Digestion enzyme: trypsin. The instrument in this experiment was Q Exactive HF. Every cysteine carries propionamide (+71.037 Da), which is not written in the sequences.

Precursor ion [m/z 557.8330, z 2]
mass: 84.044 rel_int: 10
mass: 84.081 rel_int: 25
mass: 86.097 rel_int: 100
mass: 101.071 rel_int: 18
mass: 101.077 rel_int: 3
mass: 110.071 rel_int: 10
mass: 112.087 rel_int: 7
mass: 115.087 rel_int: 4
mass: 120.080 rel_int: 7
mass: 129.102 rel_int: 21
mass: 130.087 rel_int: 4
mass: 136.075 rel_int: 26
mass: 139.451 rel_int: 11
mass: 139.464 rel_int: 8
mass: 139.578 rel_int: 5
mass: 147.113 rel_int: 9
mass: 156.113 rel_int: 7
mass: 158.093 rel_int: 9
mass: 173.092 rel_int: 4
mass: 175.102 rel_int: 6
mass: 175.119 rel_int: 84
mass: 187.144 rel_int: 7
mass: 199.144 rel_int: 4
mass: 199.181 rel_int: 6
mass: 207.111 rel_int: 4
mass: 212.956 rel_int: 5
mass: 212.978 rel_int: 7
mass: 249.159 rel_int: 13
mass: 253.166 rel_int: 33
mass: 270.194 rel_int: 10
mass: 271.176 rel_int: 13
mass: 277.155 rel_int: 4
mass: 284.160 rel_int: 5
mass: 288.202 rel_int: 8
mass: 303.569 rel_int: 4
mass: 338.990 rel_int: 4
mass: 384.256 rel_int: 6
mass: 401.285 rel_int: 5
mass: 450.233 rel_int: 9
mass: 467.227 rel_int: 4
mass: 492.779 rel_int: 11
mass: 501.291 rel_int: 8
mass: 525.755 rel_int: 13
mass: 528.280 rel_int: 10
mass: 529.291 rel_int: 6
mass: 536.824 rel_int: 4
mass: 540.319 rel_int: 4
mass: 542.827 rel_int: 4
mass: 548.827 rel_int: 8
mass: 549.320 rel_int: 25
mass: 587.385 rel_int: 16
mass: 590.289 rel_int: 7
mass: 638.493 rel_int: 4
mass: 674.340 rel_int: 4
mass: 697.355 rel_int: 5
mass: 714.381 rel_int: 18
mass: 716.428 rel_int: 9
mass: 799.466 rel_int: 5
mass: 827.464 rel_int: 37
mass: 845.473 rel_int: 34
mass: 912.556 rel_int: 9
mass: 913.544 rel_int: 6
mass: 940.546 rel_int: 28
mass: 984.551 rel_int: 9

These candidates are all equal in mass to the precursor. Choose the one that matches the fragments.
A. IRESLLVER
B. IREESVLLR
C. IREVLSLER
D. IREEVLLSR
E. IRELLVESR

It is B, IREESVLLR.

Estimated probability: 0.99
Explained peaks: immonium E-H2O at 84.04, immonium L/I at 86.10, immonium R-NH3 at 112.09, y1-NH3+ at 158.09, y1+ at 175.12, b2-NH3+ at 253.17, b2+ at 270.19, y2-NH3+ at 271.18, y2+ at 288.20, y3-NH3+ at 384.26, y3+ at 401.29, y8-NH3++ at 492.78, y8++ at 501.29, b4+ at 528.28, precursor-H2O++ at 548.83, precursor-NH3++ at 549.32, y5+ at 587.39, b6-NH3+ at 697.36, b6+ at 714.38, y6+ at 716.43, a7+ at 799.47, b7+ at 827.46, y7+ at 845.47, a8+ at 912.56, b8+ at 940.55, y8-NH3+ at 984.55